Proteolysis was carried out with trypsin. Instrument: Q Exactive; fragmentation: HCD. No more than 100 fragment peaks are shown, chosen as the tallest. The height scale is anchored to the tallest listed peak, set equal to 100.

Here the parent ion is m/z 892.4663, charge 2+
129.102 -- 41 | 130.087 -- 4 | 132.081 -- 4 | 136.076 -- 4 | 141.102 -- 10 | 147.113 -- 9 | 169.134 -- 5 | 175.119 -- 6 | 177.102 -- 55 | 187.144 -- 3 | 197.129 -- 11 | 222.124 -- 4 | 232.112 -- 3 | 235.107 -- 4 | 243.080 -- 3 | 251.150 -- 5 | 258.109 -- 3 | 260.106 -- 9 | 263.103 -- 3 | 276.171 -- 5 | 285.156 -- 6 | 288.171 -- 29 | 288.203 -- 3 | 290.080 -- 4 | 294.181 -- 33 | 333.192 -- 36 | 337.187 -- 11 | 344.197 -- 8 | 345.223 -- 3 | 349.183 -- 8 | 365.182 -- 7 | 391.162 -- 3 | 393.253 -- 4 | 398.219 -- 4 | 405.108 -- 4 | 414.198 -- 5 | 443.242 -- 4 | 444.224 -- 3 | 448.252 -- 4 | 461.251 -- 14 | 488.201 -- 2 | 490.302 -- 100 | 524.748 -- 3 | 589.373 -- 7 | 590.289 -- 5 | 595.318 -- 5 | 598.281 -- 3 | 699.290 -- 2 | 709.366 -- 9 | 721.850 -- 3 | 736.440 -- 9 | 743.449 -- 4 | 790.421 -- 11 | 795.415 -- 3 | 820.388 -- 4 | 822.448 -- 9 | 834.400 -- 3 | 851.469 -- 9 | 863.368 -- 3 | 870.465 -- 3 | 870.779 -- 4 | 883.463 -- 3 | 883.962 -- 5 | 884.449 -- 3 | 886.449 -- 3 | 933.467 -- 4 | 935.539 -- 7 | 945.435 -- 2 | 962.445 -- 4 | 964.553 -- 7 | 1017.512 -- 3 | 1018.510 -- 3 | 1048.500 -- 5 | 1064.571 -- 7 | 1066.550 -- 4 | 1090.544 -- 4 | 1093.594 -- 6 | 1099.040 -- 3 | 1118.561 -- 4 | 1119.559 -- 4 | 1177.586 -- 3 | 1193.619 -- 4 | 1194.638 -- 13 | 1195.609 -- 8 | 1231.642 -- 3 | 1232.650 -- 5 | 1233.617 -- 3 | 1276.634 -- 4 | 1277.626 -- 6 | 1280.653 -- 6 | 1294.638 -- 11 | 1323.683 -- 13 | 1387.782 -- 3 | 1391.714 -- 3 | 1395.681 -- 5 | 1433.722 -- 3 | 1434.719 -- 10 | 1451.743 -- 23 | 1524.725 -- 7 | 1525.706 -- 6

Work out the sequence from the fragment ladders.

The 2+ precursor ion, m/z 892.4663, has neutral mass 1782.918 Da.

y-ion ladder, read starting at the C-terminus, from H2O plus a proton (19.018):
y1 147.113: +128.095 = K
y2 294.181: +147.068 = F
y3 393.253: +99.072 = V
y4 490.302: +97.049 = P
y5 589.373: +99.071 = V
y6 736.440: +147.067 = F
y7 851.469: +115.029 = D
y8 964.553: +113.084 = L/I
y9 1093.594: +129.041 = E
y10 1194.638: +101.044 = T
y11 1323.683: +129.045 = E
y12 1451.743: +128.060 = Q
Last y ion to whole peptide (MH+): 332.18 = a gap (residues unknown)

Take a proton (1.007) as the start and read the b series from the N-terminus:
b? 333.192: +332.185 = a gap (residues unknown)
b? 461.251: +128.059 = Q
b? 590.289: +129.038 = E
b? 820.388: +230.099 = maybe E + T, or M + V; order not shown
b? 933.467: +113.079 = L/I
b? 1048.500: +115.033 = D
b? 1294.638: +246.138 = maybe F + V; order not shown

Partial sequence: <332.185>QETELDFVPVFK. Any L could be I.

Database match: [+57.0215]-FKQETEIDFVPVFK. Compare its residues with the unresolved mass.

- [+57.0215]-FK: calculated 332.185, observed 332.185
Calculated mass 1782.919 Da; observed 1782.918 Da.

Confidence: 85%
Matched peaks: y_1-H2O = 129.10, y_1-NH3 = 130.09, y_1 = 147.11, int VP-CO = 169.13, a_1 = 177.10, int VP = 197.13, int DF-CO = 235.11, int QE = 258.11, int DF = 263.10, y_2-H2O = 276.17, y_2 = 294.18, b_2 = 333.19, int FVP = 344.20, y_3 = 393.25, b_3-H2O = 443.24, b_3-NH3 = 444.22, b_3 = 461.25, int QETE = 488.20, y_4 = 490.30, b_8++ = 524.75, y_5 = 589.37, b_4 = 590.29, b_9++ = 598.28, y_6 = 736.44, y_13++ = 790.42, b_6 = 820.39, y_7 = 851.47, p-H2O++ = 883.46, p-NH3++ = 883.96, b_7 = 933.47, y_8 = 964.55, b_8 = 1048.50, y_9 = 1093.59, y_10 = 1194.64, b_10-H2O = 1276.63, b_10 = 1294.64, y_11 = 1323.68, y_12-H2O = 1433.72, y_12-NH3 = 1434.72, y_12 = 1451.74